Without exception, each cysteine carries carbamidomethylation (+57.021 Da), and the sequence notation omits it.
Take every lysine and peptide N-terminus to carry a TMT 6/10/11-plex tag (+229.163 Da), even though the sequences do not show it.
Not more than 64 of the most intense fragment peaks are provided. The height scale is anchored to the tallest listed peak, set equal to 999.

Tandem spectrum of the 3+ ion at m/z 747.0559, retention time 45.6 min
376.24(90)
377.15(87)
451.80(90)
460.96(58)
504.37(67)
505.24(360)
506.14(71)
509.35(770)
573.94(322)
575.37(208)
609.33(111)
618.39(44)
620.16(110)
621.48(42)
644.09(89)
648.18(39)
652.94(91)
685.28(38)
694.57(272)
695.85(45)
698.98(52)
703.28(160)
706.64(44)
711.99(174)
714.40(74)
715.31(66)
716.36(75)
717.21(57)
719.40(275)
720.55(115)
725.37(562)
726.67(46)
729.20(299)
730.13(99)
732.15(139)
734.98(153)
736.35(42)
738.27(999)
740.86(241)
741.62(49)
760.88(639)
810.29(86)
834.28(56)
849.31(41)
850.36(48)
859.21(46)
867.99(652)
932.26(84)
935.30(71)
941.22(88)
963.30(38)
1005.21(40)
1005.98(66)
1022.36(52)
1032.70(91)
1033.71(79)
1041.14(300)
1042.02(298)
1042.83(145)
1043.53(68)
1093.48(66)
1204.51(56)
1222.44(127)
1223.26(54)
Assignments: 376.24 [y1 +K], 505.24 [y2 +E], 620.16 [y3 +D], 719.40 [y4 +V], 834.28 [y5 +D], 935.30 [y6 +T], 1022.36 [y7 +S], 1093.48 [y8 +A], 1222.44 [y9 +E], 941.22 [y13++], 451.80 [b4++], 509.35 [b5++ +D], 573.94 [b6++ +E], 609.33 [b7++ +A], 652.94 [b8++ +S], 703.28 [b9++ +T], 760.88 [b10++ +D], 810.29 [b11++ +V], 867.99 [b12++ +D], 1204.51 [y9-H2O], 506.14 [y2 isotope], 720.55 [y4 isotope], 1223.26 [y9 isotope]
Possible peptides: {"EGKEDEASTDVDEK": 0.99}
Bonds covered: 11 of 13
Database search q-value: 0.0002
Protein match: Monocarboxylate transporter 1 (Slc16a1, P53986)
Position in protein: 454-467
Taxon: Mus musculus
Neutral mass: 2238.146 Da

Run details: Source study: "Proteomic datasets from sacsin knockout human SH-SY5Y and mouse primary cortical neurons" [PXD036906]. organism=Mus musculus. Peptides were generated by digestion with trypsin. Fragmentation = CID. Fragments were measured at unit resolution, so match them within 0.5 m/z.